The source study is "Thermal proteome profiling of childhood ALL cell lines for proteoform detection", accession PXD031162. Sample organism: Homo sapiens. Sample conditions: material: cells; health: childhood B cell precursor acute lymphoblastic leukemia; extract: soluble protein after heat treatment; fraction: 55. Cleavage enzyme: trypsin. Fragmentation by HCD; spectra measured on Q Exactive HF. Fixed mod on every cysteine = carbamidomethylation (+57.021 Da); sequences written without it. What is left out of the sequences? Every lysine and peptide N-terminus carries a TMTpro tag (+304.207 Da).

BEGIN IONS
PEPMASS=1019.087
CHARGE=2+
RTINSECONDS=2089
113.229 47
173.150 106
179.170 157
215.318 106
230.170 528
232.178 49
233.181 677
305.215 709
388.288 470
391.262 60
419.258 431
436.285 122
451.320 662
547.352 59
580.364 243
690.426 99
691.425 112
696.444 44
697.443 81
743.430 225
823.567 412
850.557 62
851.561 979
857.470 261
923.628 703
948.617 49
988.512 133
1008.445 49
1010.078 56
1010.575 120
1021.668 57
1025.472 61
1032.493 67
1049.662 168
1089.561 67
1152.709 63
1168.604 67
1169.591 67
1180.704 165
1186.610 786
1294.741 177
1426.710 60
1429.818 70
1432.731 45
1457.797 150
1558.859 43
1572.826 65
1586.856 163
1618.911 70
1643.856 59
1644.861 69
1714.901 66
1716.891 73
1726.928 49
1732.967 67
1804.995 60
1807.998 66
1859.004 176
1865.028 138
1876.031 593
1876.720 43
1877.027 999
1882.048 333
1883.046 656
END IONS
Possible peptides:
1) NKPTMNYEK: confident
Modifications: only the fixed ones; Elemental formula: C72[13C]21H152N16[15N]6O25S; Calculated monoisotopic mass: 2036.1546 Da; Explained intensity: 47%; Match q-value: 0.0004; Protein's organism: Homo sapiens
Peak identities: 851.561 b2, 1186.610 y7, 305.215 intact tag, 451.320 y1, 419.258 b1, 823.567 a2, 857.470 y4, 580.364 y2, 743.430 y3, 1294.741 b6, 1049.662 b4, 1180.704 b5, 1586.856 b8, 1457.797 b7, 988.512 y5, 1010.575 parent-NH3(2+), 1618.911 y8, 1429.818 a7, 1089.561 y6, 1169.591 y7-NH3, 1168.604 y7-H2O, 1152.709 a5, 391.262 a1, 1021.668 a4, 1010.078 parent-H2O(2+), 948.617 b3, 1558.859 a8